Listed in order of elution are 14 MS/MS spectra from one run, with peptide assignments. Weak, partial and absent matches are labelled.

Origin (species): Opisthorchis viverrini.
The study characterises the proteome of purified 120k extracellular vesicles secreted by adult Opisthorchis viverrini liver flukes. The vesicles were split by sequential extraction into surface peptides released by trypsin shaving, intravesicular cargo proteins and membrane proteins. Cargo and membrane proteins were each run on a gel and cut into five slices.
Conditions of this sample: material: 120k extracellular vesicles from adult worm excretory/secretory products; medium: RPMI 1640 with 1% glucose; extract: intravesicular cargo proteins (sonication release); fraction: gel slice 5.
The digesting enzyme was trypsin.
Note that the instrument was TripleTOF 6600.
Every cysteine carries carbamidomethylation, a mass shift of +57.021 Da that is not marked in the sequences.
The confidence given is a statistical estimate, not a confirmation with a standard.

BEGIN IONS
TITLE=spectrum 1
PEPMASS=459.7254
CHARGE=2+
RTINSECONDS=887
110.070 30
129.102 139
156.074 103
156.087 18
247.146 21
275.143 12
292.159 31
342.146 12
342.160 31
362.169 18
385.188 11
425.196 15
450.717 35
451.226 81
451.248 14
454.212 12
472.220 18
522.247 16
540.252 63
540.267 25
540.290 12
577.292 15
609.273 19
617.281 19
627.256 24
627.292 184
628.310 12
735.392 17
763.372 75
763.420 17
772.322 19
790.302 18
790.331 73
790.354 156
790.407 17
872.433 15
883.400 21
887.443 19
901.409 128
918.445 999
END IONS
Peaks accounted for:
- immonium H, 110.070
- y_1-H2O, 129.102
- p-H2O 2+, 450.717
- p-NH3 2+, 451.226
- b_5-NH3, 627.256
- b_6, 772.322
- y_6, 790.407
- p, 918.445
Leading candidate: QYQHSQK (75%)

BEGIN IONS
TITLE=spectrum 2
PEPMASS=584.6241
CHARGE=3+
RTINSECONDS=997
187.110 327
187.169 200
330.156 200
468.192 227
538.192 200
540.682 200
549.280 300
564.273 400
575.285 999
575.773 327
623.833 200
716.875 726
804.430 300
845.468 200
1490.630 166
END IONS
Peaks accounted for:
- b_10 2+, 575.285
- y_13 2+, 804.430
- y_7, 845.468
Leading candidate: GSCQMSKKELDDILK (60%)

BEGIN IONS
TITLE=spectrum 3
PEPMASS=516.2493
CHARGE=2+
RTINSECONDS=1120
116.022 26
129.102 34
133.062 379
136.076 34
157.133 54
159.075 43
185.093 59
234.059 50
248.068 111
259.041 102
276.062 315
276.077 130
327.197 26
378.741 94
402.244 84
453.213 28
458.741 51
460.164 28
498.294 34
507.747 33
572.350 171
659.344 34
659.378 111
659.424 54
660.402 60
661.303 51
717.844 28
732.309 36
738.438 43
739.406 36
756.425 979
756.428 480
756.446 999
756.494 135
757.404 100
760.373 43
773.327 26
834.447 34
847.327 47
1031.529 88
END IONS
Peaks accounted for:
- a_2, 248.068
- b_2, 276.062
- y_3, 402.244
- y_8 2+, 458.741
- b_4, 460.164
- y_4-NH3, 498.294
- p-NH3 2+, 507.747
- y_5, 572.350
- y_6, 659.378
- y_7-H2O, 738.438
- y_7-NH3, 739.406
- y_7, 756.428
Leading candidate: DCPSGLLNR (95%)
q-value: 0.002
Protein match: EF-hand domain-containing protein (T265_13704, A0A074ZX00)

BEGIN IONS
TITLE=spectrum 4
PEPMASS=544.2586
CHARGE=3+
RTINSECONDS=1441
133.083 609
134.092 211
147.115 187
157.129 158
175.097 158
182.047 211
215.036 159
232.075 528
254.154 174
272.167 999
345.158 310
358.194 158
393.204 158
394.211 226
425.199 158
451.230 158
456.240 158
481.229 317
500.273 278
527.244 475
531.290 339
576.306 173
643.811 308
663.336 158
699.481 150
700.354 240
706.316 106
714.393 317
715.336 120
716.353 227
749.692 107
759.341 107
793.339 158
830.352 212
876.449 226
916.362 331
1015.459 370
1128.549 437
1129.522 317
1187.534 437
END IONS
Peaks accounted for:
- b_2, 232.075
- y_2, 272.167
- b_3, 345.158
- y_12 2+, 643.811
- y_13 2+, 700.354
- y_6, 706.316
- y_7, 793.339
- b_11, 1129.522
- y_11, 1187.534
Leading candidate: ACLVSLGHSFGDDPR (95%)
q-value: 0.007

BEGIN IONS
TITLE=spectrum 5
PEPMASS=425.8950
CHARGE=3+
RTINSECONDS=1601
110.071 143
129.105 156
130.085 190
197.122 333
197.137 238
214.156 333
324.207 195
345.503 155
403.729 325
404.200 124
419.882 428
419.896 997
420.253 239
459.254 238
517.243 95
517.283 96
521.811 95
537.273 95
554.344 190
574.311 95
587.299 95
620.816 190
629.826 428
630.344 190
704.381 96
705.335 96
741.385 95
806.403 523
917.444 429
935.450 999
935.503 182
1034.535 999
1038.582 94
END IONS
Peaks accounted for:
- immonium H, 110.071
- y_1-H2O, 129.105
- y_1-NH3, 130.085
- a_2, 214.156
- y_6 2+, 403.729
- p-H2O 3+, 419.896
- y_4, 554.344
- y_9 2+, 574.311
- b_6-NH3, 705.335
- y_6, 806.403
- y_7-H2O, 917.444
- y_7, 935.450
- y_8, 1034.535
Leading candidate: QLVEDHFLFK (75%)

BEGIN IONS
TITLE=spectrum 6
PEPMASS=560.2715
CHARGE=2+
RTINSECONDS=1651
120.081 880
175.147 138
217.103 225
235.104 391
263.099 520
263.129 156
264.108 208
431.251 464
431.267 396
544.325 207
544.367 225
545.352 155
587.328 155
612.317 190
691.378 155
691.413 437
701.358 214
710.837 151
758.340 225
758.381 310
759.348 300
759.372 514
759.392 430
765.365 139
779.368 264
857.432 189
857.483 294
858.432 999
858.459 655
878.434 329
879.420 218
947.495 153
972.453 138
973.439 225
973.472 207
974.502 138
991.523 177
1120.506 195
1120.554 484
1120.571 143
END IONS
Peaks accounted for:
- immonium F, 120.081
- a_2, 235.104
- b_2, 263.099
- y_5, 701.358
- y_6, 758.381
- y_7, 857.432
- y_8, 972.453
- b_8, 973.439
Leading candidate: FDVGDLYYK (90%)
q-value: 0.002
Protein match: Uncharacterized protein (X801_05129, A0A1S8WWW4)

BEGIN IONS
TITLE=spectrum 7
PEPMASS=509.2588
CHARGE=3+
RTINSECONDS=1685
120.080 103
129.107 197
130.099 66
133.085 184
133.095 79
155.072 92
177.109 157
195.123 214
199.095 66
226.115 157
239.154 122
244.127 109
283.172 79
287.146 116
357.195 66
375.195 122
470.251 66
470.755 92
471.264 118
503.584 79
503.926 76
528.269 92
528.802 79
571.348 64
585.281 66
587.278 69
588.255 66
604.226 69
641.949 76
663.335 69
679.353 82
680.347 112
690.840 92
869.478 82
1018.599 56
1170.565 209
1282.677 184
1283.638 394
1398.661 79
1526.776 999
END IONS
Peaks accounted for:
- immonium F, 120.080
- b_2-H2O, 226.115
- b_2, 244.127
- y_7 2+, 470.251
- p-NH3 3+, 503.584
- p-NH3 3+ isotope, 503.926
- y_9 2+, 585.281
- b_5, 587.278
- y_5, 679.353
- y_10, 1282.677
Leading candidate: DKIDDFINRFDK (85%)
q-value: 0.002
Protein match: EF hand (X801_02608, A0A1S8X442)

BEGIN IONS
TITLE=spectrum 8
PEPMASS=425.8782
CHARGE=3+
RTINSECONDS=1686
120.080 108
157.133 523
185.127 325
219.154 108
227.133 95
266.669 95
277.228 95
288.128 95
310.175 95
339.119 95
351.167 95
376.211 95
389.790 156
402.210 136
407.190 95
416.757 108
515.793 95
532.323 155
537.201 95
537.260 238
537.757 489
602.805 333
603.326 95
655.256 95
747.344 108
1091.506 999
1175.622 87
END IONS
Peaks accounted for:
- immonium F, 120.080
- a_2, 157.133
- b_2, 185.127
- y_2, 310.175
- internal DKY, 407.190
- y_8-H2O 2+, 537.260
- y_8-NH3 2+, 537.757
- y_9 2+, 602.805
- y_8, 1091.506
Leading candidate: ALEDFFDKYK (50%)

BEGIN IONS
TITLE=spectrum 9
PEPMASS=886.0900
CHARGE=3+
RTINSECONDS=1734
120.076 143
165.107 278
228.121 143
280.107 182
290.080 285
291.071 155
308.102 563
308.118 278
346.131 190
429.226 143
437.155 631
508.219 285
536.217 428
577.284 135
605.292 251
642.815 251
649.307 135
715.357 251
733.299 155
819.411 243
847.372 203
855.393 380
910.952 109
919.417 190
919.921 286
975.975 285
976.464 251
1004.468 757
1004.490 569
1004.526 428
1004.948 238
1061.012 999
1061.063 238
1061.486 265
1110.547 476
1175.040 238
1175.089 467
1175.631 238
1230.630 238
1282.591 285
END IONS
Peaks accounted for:
- a_2, 280.107
- internal CE, 290.080
- b_2, 308.102
- b_3, 437.155
- a_4, 508.219
- b_4, 536.217
- b_5, 649.307
- b_7, 819.411
- y_14 2+, 855.393
- y_15-NH3 2+, 910.952
- y_15 2+, 919.417
- y_15 2+ isotope, 919.921
- y_16 2+, 975.975
- y_16 2+ isotope, 976.464
- y_17 2+, 1004.490
- y_18 2+, 1061.012
- b_18-NH3 2+, 1061.486
- y_19 2+, 1110.547
- y_20 2+, 1175.089
Leading candidate: FCEVLGLQESNVRDQFDTEELK (90%)
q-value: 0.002

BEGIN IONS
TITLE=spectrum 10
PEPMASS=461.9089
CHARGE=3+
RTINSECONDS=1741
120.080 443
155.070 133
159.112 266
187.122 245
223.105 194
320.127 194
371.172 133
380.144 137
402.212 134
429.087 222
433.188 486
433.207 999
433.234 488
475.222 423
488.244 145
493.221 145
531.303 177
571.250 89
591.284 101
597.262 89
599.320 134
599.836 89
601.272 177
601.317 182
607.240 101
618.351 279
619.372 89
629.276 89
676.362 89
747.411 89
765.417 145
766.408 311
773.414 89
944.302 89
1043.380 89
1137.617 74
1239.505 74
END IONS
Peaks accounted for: none
Leading candidate: unknown

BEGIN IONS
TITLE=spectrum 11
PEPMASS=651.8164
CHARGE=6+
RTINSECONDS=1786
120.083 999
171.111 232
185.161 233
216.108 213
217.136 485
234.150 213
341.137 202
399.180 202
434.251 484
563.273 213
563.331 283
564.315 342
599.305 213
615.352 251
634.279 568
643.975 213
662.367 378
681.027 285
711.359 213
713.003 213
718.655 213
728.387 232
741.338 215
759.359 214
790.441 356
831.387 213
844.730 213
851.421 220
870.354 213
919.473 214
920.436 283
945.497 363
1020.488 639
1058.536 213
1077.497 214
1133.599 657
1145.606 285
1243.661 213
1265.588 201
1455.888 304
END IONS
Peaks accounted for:
- immonium F, 120.083
- internal VA, 171.111
- y_2, 234.150
- y_4, 434.251
- b_5-CH4SO, 563.331
- b_11 2+, 634.279
- y_6, 662.367
- b_19 3+, 718.655
- y_7, 790.441
- y_8, 919.473
- y_9, 1020.488
- b_19 2+, 1077.497
- y_10, 1133.599
Leading candidate: KIHTM(+15.99)HM(+15.99)VAGENKDSEAQNFLDPFLTEQVESISK (90%)
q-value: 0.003

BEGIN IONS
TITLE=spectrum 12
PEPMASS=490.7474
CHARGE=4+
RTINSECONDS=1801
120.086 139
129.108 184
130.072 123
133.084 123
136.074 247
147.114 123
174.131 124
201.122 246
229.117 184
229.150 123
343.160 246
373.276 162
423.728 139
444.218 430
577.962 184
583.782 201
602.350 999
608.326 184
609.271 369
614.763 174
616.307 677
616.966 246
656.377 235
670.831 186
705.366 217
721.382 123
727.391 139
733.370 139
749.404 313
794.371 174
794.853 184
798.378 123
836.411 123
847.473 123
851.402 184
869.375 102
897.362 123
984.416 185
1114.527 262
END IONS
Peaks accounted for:
- immonium Y, 136.074
- y_1, 147.114
- a_2, 201.122
- b_2, 229.117
- internal NDL, 343.160
- y_3, 373.276
- y_7 2+, 423.728
- y_14 3+, 577.962
- y_5, 602.350
- y_15 3+, 616.307
- y_11 2+, 670.831
- y_12 2+, 727.391
- y_6, 749.404
- b_13 2+, 794.371
- b_9, 1114.527
Leading candidate: LDDYLHKDNPFNDLLK (80%)

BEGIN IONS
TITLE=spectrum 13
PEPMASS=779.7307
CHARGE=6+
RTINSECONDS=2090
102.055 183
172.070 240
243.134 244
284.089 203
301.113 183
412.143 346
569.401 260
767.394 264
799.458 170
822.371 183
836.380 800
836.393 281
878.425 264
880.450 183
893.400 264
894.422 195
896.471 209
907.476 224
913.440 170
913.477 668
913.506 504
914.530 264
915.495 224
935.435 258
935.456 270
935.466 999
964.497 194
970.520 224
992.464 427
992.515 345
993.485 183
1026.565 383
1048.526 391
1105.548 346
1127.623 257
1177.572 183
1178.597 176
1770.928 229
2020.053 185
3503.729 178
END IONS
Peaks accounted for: none
Leading candidate: unassigned

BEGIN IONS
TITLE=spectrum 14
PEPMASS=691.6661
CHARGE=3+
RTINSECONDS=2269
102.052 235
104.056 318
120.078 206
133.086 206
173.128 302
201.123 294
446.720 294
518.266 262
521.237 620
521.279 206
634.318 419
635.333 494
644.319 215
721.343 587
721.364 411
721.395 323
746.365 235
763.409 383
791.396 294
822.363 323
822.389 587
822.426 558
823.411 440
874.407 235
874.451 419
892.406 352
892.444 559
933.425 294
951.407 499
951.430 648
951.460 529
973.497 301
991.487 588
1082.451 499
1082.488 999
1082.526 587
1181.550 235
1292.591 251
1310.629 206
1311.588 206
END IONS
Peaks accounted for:
- immonium E, 102.052
- immonium F, 120.078
- a_2, 173.128
- b_2, 201.123
- y_4, 521.237
- y_5, 634.318
- b_6, 635.333
- y_6, 721.364
- b_7-NH3, 746.365
- b_7, 763.409
- y_7, 822.389
- b_8-H2O, 874.451
- b_8, 892.444
- y_8-H2O, 933.425
- y_8, 951.460
- b_9-H2O, 973.497
- b_9, 991.487
- y_9, 1082.488
- y_10, 1181.550
- y_11-H2O, 1292.591
- y_11, 1310.629
Leading candidate: VTFSSLQEVMETSLNMEK (99%)
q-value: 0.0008
Protein match: Ferritin-like protein (X801_05009, A0A1S8WX80)